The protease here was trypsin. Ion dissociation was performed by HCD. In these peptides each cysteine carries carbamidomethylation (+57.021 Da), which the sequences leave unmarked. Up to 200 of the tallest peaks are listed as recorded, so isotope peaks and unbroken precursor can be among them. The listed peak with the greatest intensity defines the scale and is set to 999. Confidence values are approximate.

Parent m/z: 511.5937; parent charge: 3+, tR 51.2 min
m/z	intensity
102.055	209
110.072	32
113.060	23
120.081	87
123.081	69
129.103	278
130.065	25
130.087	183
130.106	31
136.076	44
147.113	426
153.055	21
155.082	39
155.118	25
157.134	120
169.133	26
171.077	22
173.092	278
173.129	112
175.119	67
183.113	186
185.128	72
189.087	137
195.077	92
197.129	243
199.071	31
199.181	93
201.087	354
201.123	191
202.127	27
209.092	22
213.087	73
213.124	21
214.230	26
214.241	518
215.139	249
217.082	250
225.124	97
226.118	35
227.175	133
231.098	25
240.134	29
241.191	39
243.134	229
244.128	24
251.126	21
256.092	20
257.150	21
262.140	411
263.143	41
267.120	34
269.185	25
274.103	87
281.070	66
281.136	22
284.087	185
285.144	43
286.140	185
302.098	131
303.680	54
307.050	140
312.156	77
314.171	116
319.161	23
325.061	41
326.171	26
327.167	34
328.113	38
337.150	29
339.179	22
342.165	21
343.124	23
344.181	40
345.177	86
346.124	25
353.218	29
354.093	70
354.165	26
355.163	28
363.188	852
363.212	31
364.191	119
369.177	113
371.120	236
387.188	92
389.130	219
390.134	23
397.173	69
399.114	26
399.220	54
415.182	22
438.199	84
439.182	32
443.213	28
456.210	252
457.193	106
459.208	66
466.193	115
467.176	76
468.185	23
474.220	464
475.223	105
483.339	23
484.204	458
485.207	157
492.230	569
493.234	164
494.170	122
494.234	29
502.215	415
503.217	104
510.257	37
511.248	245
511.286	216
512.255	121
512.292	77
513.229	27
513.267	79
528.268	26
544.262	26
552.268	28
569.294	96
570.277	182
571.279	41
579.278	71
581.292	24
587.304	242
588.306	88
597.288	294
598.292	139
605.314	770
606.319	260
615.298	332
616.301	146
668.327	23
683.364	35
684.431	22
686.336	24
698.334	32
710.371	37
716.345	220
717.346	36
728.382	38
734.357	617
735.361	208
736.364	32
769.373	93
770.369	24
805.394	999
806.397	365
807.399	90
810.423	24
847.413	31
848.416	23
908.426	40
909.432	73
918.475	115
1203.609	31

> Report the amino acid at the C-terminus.
That is lysine (K).

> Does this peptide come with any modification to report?
No modification to report.

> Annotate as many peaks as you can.
| m/z | ion |
|---|---|
| 805.394 | y7 |
| 363.188 | y3 |
| 605.314 | y5 |
| 734.357 | y6 |
| 492.230 | y4 |
| 474.220 | y4-H2O |
| 484.204 | b5-H2O |
| 147.113 | y1 |
| 502.215 | b5 |
| 262.140 | y2 |
| 806.397 | y7 isotope |
| 201.087 | int(AE) |
| 615.298 | b6 |
| 597.288 | b6-H2O |
| 173.092 | y3-H2O++ |
| 129.103 | y1-H2O |
| 606.319 | y5 isotope |
| 217.082 | int(SE) |
| 215.139 | int(EI-CO) |
| 587.304 | y5-H2O |
| 243.134 | int(EI) |
| 716.345 | y6-H2O |
| 389.130 | int(SEGD) |
| 102.055 | E immonium |
| 735.361 | y6 isotope |
| 201.123 | b2 |
| 183.113 | b2-H2O |
| 284.087 | int(EGD-H2O) |
| 286.140 | int(GDL) |
| 130.087 | y1-NH3 |
| 493.234 | y4 isotope |
| 485.207 | b5-H2O isotope |
| 616.301 | b6 isotope |
| 598.292 | b6-H2O isotope |
| 189.087 | int(SE-CO) |
| 227.175 | int(LL) |
| 302.098 | int(EGD) |
| 157.134 | int(LA-CO) |
| 364.191 | y3 isotope |
| 314.171 | int(LAE) |
| 918.475 | y8 |
| 369.177 | b4-H2O |
| 173.129 | a2 |
| 475.223 | y4-H2O isotope |
| 503.217 | b5 isotope |
| 225.124 | int(EI-H2O) |
| 199.181 | int(LL-CO) |
| 387.188 | b4 |
| 807.399 | y7 2nd isotope |
| 588.306 | y5-H2O isotope |
| 274.103 | int(SEG) |
| 345.177 | y3-H2O |
| 312.156 | b3-H2O |
| 213.087 | int(ET-H2O) |
| 185.128 | int(LA) |
| 459.208 | int(IETD) |
| 263.143 | y2 isotope |
| 344.181 | int(IET) |
| 328.113 | int(ETD-H2O) |
| 728.382 | b7 |
| 710.371 | b7-H2O |
| 717.346 | y6-H2O isotope |
| 736.364 | y6 2nd isotope |
| 1203.609 | y11 |
| 199.071 | int(SE-H2O) |
| 130.106 | y1-H2O isotope |
| 494.234 | y4 2nd isotope |
| 443.213 | int(AEIE) |
| 202.127 | b2 isotope |
| 326.171 | int(IET-H2O) |
| 346.124 | int(ETD) |
| 231.098 | int(ET) |
| 244.128 | y2-H2O |
| 390.134 | int(SEGD) isotope |
| 415.182 | int(EGDL) |
| 256.092 | int(SEG-H2O) |

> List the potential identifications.
  LSEGDLLAEIETDK: firm